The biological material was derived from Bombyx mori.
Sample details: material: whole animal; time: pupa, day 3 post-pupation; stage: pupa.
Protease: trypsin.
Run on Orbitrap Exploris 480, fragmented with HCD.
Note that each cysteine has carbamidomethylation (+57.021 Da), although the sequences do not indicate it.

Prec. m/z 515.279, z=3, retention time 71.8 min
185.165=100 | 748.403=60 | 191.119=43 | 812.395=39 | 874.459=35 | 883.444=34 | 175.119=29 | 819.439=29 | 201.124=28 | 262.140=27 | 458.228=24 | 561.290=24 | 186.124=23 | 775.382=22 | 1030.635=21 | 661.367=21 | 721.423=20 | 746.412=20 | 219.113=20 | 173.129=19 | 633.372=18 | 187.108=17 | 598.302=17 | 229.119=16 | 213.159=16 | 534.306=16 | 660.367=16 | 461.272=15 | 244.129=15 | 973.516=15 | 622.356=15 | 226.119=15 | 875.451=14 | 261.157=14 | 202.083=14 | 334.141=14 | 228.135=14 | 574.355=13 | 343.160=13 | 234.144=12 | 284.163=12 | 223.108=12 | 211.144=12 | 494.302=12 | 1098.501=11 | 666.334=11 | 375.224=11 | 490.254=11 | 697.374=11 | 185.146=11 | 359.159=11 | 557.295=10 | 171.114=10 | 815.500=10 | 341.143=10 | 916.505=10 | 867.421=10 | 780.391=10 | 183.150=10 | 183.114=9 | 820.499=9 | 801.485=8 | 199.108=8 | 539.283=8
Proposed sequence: LVDDKVVDVADIDK
Estimated probability: 99%
Other candidates: none close
Modifications: none | Elemental formula: C67H114N16O25 | Calculated monoisotopic mass: 1542.8141 Da | Intensity explained: 28% | Bond coverage: 9 of 13 | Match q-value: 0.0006 | Organism: Bombyx mori | Order taken from the database: L1-V2, D3-K5, D13-K14
Peak assignments: 262.140 (y2); 375.224 (y3); 490.254 (y4); 561.290 (y5); 660.367 (y6); 775.382 (y7); 874.459 (y8); 973.516 (y9); 666.334 (y12^2); 213.159 (b2); 244.129 (y2-18); 185.165 (a2); 359.159 (internal-DDK); 458.228 (internal-VDDK)
Looks chimeric with: FADVM(ox)IYR, 2+, precursor 515.76. Ions: 175.119 (y1); 219.113 (b2); 334.141 (b3); 598.302 (y4); 697.374 (y5); 812.395 (y6)